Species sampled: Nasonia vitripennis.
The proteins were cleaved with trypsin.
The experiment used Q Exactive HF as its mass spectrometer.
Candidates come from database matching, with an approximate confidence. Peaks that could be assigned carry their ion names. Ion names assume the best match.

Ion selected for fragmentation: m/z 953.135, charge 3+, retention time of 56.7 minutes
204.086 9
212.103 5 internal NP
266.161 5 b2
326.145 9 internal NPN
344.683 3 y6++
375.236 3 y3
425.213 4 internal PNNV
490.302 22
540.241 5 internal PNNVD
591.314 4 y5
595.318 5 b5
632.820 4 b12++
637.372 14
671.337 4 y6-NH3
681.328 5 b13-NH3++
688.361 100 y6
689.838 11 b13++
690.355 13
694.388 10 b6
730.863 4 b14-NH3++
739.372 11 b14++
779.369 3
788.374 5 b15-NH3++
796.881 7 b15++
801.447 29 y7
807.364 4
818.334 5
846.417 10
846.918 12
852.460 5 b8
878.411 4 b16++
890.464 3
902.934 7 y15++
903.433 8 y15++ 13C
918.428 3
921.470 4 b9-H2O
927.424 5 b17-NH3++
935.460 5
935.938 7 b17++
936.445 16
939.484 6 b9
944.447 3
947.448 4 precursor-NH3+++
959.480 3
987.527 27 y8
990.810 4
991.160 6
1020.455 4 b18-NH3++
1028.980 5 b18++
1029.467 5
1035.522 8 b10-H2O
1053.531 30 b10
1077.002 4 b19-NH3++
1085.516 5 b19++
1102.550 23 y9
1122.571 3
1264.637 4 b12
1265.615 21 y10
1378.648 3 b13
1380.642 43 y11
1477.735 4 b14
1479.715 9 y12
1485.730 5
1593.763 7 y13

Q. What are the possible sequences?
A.
  KHTVEVGTSNPNNVDYDWLPSETVR (good)

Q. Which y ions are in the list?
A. y3, y5, y6, y7, y8, y9, y10, y11, y12, y13 and y15.

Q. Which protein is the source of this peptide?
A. Translocon-associated protein subunit alpha (A0A7M6W5M3), residues 230 to 254.